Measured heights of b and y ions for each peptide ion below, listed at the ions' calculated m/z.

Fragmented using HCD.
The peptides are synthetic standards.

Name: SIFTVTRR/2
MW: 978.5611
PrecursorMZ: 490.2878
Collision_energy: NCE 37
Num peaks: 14
175.119 100 y1
201.123 67 b2
266.172 5 y4^2
316.696 10 y5^2
331.220 4 y2
348.192 12 b3
390.230 73 y6^2
432.268 17 y3
446.772 16 y7^2
449.239 8 b4
531.336 12 y4
632.384 35 y5
779.452 37 y6
805.457 12 b7

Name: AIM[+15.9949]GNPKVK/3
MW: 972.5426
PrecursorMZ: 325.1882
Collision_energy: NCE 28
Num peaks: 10
147.113 58 y1
185.128 25 b2
236.168 15 y4^2
246.181 44 y2
321.700 8 y6^2
395.218 40 y7^2
471.329 100 y4
585.372 14 y5
642.393 48 y6
789.429 17 y7

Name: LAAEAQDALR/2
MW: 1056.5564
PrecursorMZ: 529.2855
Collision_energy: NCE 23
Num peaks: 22
175.119 9 y1
185.128 88 b2
256.166 31 b3
288.203 5 y2
301.666 1 y5^2
337.185 3 y6^2
359.240 8 y3
385.208 25 b4
401.706 4 y7^2
437.225 66 y8^2
456.245 11 b5
472.743 17 y9^2
474.267 21 y4
584.304 5 b6
602.326 36 y5
673.363 68 y6
699.331 3 b7
770.368 2 b8
802.405 40 y7
873.442 100 y8
883.452 2 b9
944.480 23 y9

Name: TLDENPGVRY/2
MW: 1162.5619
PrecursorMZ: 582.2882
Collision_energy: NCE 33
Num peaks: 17
182.081 3 y1
215.139 21 b2
296.166 3 y5^2
330.166 12 b3
338.182 6 y2
353.188 1 y6^2
437.251 1 y3
459.209 3 b4
491.751 1 b9^2
494.272 6 y4
573.251 2 b5
591.325 71 y5
705.368 28 y6
727.326 1 b7
834.410 26 y7
949.437 100 y8
1062.521 3 y9

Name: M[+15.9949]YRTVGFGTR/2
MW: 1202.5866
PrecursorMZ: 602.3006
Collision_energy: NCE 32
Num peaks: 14
175.119 100 y1
311.106 7 b2
333.188 14 y3
447.251 9 y8^2
480.257 10 y4
528.783 34 y9^2
537.278 59 y5
636.346 36 y6
667.323 10 b5
724.345 10 b6
737.394 93 y7
871.413 12 b7
928.435 13 b8
1029.482 14 b9

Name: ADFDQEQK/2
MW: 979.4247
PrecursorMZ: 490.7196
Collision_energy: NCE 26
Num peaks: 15
147.113 18 y1
187.071 53 b2
275.171 9 y2
334.140 5 b3
397.688 60 y6^2
404.214 9 y3
449.167 6 b4
455.201 9 y7^2
532.273 22 y4
577.225 1 b5
647.299 60 y5
706.268 3 b6
794.368 100 y6
834.326 3 b7
909.395 27 y7